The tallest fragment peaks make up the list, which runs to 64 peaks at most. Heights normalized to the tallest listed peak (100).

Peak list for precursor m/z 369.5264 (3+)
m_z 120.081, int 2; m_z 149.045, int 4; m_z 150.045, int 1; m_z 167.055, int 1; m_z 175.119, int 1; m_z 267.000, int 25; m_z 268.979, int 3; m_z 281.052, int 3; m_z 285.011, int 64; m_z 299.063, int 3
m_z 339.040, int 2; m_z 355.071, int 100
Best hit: ERFEEQLR
Certainty: 60%
Precursor neutral mass: 1105.557 Da
Annotated peaks: 120.08: Imm-F; 175.12: y1

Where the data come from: The analysed material came from Saccharomyces cerevisiae. Conditions of this sample: material: mitochondria; genotype: wild type; method: Orbitrap Exploris 480, DDA positive mode. Proteolytic enzyme: trypsin. Acquired with HCD fragmentation.